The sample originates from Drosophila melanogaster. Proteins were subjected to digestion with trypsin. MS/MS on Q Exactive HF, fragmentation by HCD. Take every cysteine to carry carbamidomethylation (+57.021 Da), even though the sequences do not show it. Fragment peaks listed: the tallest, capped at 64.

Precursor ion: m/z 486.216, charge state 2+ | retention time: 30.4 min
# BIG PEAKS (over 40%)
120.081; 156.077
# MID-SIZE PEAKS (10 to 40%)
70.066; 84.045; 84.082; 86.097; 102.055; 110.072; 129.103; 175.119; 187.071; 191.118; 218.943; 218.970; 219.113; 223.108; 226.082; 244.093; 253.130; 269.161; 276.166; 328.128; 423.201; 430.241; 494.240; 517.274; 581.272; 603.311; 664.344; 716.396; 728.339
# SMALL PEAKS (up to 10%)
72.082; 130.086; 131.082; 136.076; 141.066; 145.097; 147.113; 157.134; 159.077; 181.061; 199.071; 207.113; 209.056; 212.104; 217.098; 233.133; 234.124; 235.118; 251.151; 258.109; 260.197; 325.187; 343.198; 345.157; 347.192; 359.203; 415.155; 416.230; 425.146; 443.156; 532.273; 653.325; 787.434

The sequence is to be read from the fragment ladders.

From precursor m/z 486.216 and charge 2+, the neutral mass comes to 970.417 Da.

From the C-terminus, the y series, with water plus one proton (19.018) as its origin:
y1 175.119: +156.101 = R
y2 276.166: +101.047 = T
y3 423.201: +147.035 = M(+15.99)
y4 494.240: +71.039 = A
y5 581.272: +87.032 = S
y6 728.339: +147.067 = F
Last y ion to MH+: 243.09 = perhaps D + Q, or E + N, or G + W (order unknown)

From these steps alone: {243.09}FSAM[+15.9949]TR.

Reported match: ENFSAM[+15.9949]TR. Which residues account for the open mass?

- EN: calculated 243.086, observed 243.09
Total: 970.418 Da calculated, 970.417 Da from the precursor.

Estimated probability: 99%
Fragment matches: 175.119 y1; 276.166 y2; 423.201 y3; 494.240 y4; 581.272 y5; 728.339 y6; 244.093 b2; 359.203 y3-CH4SO; 430.241 y4-CH4SO; 517.274 y5-CH4SO; 664.344 y6-CH4SO; 226.082 b2-H2O; 102.055 a1; 84.045 imm E-H2O; 120.081 imm F